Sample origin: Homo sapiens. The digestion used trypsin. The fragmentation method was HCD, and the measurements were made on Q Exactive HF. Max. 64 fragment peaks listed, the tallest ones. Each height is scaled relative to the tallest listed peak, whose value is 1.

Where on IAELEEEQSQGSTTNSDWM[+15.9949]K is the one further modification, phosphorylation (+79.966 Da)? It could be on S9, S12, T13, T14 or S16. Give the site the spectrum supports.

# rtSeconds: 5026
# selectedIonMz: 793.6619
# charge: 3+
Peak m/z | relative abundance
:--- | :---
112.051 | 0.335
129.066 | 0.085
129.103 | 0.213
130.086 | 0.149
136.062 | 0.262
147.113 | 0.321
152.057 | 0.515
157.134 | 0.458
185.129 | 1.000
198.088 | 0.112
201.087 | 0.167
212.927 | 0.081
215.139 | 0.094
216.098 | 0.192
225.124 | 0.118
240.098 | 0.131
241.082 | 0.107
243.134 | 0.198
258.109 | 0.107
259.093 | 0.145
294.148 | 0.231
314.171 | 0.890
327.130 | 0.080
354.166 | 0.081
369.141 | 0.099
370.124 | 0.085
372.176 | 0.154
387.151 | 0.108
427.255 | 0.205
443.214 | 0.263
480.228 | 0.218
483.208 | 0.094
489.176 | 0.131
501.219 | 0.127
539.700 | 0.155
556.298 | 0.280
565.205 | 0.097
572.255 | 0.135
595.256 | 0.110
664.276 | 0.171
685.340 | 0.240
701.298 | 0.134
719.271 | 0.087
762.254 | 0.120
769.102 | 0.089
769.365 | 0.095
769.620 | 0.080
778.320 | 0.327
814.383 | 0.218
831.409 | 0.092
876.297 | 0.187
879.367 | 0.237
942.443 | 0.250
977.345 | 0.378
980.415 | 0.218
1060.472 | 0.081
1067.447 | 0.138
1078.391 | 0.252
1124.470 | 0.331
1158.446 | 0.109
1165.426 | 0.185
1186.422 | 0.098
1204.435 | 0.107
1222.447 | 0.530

The peptide is IAELEEEQSQGSTTNS[+79.9663]DWM[+15.9949]K, with the modification on S16. With the modification on S16 there is a fit to y5 at 762.254 and y6 at 876.297; with it on T14 there is not. The site that agrees with y7 2+ at 489.176, y6 at 876.297 and y7 at 977.345 is S16 and not T13. S16 accounts for y6 at 876.297, y7 at 977.345 and y8 at 1078.391, which S12 cannot do.

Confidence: 0.99
Peaks accounted for: 147.113: y1, 294.148: y2, 480.228: y3, 595.256: y4, 762.254: y5, 876.297: y6, 977.345: y7, 489.176: y7 2+, 1078.391: y8, 539.700: y8 2+, 1165.426: y9, 1222.447: y10, 719.271: y12 2+, 185.129: b2, 314.171: b3, 427.255: b4, 556.298: b5, 685.340: b6, 814.383: b7, 942.443: b8, 129.103: y1-H2O, 130.086: y1-NH3, 664.276: y5-H3PO4, 778.320: y6-H3PO4, 879.367: y7-H3PO4, 980.415: y8-H3PO4, 1067.447: y9-H3PO4, 1124.470: y10-H3PO4, 1158.446: y10-CH4SO, 1204.435: y10-H2O, 157.134: a2, 198.088: internal QS-H2O, 201.087: internal AE, 215.139: internal EL-CO, 216.098: internal QS, 225.124: internal EL-H2O, 240.098: internal EQ-H2O, 241.082: internal EE-H2O, 243.134: internal EL, 258.109: internal EQ, 259.093: internal EE, 354.166: internal ELE-H2O, 369.141: internal EEQ-H2O, 372.176: internal ELE, 387.151: internal EEQ, 443.214: internal AELE, 501.219: internal ELEE